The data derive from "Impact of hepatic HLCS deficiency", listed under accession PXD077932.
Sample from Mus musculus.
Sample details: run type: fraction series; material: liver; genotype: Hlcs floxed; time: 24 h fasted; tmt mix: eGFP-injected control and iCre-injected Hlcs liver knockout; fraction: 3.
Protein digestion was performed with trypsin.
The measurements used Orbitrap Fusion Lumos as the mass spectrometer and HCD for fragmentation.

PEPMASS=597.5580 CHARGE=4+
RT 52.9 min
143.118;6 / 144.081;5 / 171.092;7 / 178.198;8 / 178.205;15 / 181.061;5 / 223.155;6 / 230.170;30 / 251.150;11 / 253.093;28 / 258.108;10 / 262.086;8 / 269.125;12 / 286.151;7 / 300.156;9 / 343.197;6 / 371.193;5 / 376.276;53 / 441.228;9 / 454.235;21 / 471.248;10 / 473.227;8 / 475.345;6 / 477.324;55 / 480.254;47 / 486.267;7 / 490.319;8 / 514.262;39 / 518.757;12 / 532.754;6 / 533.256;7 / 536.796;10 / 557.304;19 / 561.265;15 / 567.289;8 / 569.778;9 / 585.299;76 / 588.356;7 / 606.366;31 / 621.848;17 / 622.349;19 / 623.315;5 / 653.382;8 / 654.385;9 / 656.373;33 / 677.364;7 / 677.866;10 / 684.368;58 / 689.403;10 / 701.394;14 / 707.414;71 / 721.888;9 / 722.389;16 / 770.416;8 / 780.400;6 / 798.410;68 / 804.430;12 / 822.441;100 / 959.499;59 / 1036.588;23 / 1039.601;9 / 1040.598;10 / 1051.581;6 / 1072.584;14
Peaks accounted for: 223.155 is int IH-CO; 230.170 is whole tag; 251.150 is int IH; 253.093 is int HD; 258.108 is int AEG; 262.086 is int NM(ox); 269.125 is b2-NH3; 286.151 is b2; 300.156 is int VEA; 371.193 is int AEGI; 376.276 is y1; 471.248 is y6-H2O^2+; 473.227 is b8^2+; 477.324 is y2; 480.254 is y6^2+; 486.267 is a4; 514.262 is b4; 536.796 is y7^2+; 557.304 is a5; 567.289 is b5-H2O; 585.299 is b5; 588.356 is y3-H2O; 606.366 is y3; 621.848 is y9^2+; 622.349 is y9^2+ isotope; 656.373 is a6; 677.364 is y10-H2O^2+; 677.866 is y10-H2O^2+ isotope; 684.368 is b6; 689.403 is y4-H2O; 707.414 is y4; 721.888 is y11^2+; 722.389 is y11^2+ isotope; 770.416 is a7; 780.400 is b7-H2O; 798.410 is b7; 804.430 is y5-H2O; 822.441 is y5; 959.499 is y6; 1072.584 is y7
Best match: ERVEAVNM(ox)AEGIIHDTETK(tmt)
Reliability: 0.99
Also possible: none
Modified residues: oxidation on M8 and a TMT 6/10/11-plex tag on K19
Precursor mass error: +1.2 ppm
Intensity explained: 81%
Cleavages seen: 14 of 18
Taxon: Mus musculus